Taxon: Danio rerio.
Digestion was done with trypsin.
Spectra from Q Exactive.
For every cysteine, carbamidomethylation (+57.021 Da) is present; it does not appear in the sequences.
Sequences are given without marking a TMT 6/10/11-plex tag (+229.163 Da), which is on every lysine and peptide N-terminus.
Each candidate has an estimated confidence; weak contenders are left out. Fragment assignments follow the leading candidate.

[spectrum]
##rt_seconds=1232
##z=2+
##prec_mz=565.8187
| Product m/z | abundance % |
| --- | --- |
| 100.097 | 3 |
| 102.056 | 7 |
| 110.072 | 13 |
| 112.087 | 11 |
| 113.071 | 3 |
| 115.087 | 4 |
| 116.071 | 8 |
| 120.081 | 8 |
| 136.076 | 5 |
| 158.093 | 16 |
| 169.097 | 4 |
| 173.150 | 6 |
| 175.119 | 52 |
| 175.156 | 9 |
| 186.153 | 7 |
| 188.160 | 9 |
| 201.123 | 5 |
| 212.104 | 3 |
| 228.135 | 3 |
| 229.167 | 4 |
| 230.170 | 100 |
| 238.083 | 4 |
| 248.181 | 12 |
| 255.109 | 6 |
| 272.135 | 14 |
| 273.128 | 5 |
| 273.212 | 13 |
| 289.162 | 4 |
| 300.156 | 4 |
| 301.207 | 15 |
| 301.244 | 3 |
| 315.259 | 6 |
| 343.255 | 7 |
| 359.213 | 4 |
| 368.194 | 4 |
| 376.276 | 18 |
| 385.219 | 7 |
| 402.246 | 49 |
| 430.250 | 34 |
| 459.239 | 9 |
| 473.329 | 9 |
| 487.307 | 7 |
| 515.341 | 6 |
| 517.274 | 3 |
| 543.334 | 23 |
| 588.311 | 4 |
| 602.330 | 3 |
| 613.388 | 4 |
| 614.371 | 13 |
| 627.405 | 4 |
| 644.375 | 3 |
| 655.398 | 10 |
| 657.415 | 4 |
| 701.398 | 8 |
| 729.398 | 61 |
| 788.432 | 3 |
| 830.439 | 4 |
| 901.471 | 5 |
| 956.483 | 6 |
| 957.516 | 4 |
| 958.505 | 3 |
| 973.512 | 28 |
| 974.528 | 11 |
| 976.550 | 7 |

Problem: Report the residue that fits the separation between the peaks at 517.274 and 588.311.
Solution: Between the peaks lies a gap of 71.037, matching alanine (A), for which the residue mass is 71.037.

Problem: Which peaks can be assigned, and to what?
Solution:
175.12 → y1
289.16 → y2
402.25 → y3
517.27 → y4
588.31 → y5
701.40 → y6
830.44 → y7
301.21 → b1
430.25 → b2
543.33 → b3
614.37 → b4
729.40 → b5
158.09 → y1-NH3
272.14 → y2-NH3
385.22 → y3-NH3
273.21 → a1
515.34 → a3
228.14 → int. LN
300.16 → int. IAD
102.06 → immonium E
112.09 → immonium R-NH3
230.17 → intact tag

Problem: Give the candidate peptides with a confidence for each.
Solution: AEIADLNR
Estimated confidence: 99%